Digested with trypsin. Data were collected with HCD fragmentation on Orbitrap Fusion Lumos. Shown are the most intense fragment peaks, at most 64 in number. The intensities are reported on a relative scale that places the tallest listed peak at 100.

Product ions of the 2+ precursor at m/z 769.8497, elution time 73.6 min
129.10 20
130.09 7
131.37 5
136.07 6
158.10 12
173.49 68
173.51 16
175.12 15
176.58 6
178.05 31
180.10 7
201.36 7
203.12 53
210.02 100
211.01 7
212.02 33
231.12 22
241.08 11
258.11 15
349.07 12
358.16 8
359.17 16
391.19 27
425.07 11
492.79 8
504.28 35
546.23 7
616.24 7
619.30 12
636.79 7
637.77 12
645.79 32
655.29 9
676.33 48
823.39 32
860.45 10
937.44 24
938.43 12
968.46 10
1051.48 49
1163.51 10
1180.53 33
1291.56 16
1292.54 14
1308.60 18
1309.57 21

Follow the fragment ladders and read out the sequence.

Precursor m/z 769.8497, charge 2+, neutral mass 1537.685 Da.

y ladder as read from the C-terminus, with water plus a proton (19.018) as the base:
y1 175.12: +156.10 = R
y3 391.19: +216.07 = a gap consistent with D + T, or E + S
y4 504.28: +113.09 = L/I
y5 619.30: +115.02 = D
y6 676.33: +57.03 = G
y7 823.39: +147.06 = F
y8 937.44: +114.05 = N
y9 1051.48: +114.04 = N
y10 1180.53: +129.05 = E
y11 1308.60: +128.07 = Q
Intact peptide (MH+) less the final y ion: 230.09 = a gap consistent with E + T, or M + V

b series (read from the N-terminus; start 1.007, a proton):
b2 231.12: +230.11 = a gap consistent with M + V
b3 359.17: +128.05 = Q

These steps get as far as (230.11 Da)QENNFGDL(216.07 Da)R, leaving the gaps open. L stands for leucine or isoleucine, which have the same mass.

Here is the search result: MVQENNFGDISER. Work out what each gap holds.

230.11 = MV (calculated 230.109)
216.07 = SE (calculated 216.075)
Peptide mass: 1537.683 Da (calculated).

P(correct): 99%
Matched peaks: y1 = 175.12, a2 = 203.12, b2 = 231.12, internal-QE = 258.11, b3 = 359.17, y3 = 391.19, y4 = 504.28, y5 = 619.30, y11-H2O(2+) = 645.79, y6 = 676.33, y7 = 823.39, y8 = 937.44, y9 = 1051.48, y10-NH3 = 1163.51, y10 = 1180.53, y11-NH3 = 1291.56, y11 = 1308.60